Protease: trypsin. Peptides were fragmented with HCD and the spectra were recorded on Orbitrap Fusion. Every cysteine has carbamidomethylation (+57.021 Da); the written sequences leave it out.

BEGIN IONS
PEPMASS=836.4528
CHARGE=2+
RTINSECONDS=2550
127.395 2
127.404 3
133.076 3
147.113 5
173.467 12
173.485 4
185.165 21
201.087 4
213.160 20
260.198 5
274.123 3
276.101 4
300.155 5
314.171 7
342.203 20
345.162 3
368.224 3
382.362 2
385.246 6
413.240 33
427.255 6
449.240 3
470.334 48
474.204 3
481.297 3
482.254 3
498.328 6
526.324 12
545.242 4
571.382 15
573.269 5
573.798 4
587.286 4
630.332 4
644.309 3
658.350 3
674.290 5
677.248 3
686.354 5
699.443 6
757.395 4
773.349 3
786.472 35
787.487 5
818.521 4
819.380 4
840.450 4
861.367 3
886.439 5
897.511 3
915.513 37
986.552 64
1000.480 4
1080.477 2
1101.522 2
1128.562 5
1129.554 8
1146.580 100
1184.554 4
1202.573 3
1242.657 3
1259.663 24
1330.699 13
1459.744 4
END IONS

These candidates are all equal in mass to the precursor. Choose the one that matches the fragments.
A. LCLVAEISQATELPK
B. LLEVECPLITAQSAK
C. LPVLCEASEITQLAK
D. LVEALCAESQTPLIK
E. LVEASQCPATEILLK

Final answer: D, LVEALCAESQTPLIK.

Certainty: 99%
Annotated peaks:
* 1146.580 = y10
* 986.552 = y9
* 470.334 = y4
* 915.513 = y8
* 786.472 = y7
* 413.240 = b4
* 1259.663 = y11
* 185.165 = a2
* 213.160 = b2
* 342.203 = b3
* 571.382 = y5
* 1330.699 = y12
* 526.324 = b5
* 1129.554 = y10-NH3
* 314.171 = internal EAL
* 498.328 = a5
* 385.246 = a4
* 699.443 = y6
* 300.155 = internal VEA
* 147.113 = y1
* 686.354 = b6
* 260.198 = y2
* 886.439 = b8
* 1128.562 = y10-H2O
* 1459.744 = y13
* 201.087 = internal EA
* 573.798 = y10^2+
* 1184.554 = b11-H2O
* 757.395 = b7
* 630.332 = y11^2+
* 897.511 = y8-H2O
* 474.204 = internal EALC
* 274.123 = internal LC
* 1202.573 = b11
* 1101.522 = b10